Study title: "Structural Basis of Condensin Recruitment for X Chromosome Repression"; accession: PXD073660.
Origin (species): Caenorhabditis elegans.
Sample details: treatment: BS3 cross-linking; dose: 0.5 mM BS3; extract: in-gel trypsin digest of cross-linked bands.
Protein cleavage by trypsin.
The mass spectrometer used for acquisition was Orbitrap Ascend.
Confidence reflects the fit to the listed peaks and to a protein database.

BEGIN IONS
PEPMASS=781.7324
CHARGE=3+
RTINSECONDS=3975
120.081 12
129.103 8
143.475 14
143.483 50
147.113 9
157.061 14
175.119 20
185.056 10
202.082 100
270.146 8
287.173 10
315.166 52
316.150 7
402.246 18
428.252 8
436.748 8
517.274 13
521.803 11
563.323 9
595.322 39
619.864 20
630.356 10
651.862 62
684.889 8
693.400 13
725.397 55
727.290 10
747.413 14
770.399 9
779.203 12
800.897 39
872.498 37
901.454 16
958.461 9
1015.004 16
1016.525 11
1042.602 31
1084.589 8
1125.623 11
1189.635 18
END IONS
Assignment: SNILDSIC(+47.98)FIM(+15.99)GINKLDNIR (0.90)
Formula: C99H167N27O34S2
Theoretical neutral mass: 2342.1610 Da
Share of listed intensity explained: 76%
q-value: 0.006
From protein: Mitotic chromosome and X-chromosome-associated protein mix-1 (mix-1, Q09591)
Location: 39-58
Taxon: Caenorhabditis elegans
Neutral mass: 2342.175 Da
Residues the ladder does not order: S1-N2, D5-I7, G12-I13, N14-K15, N18-I19
Annotated peaks:
120.081,imm F
175.119,y1
185.056,b2-NH3
202.082,b2
287.173,a3
315.166,b3
316.150,internal LDS
402.246,y3
428.252,b4
436.748,y7++
517.274,y4
521.803,y9++
563.323,y10-CH4SO++
595.322,y10++
619.864,y11-CH4SO++
630.356,y5
651.862,y11++
693.400,y12-CH4SO++
725.397,y12++
800.897,y13++
872.498,y7
958.461,y16++
1015.004,y17++
1042.602,y9
1189.635,y10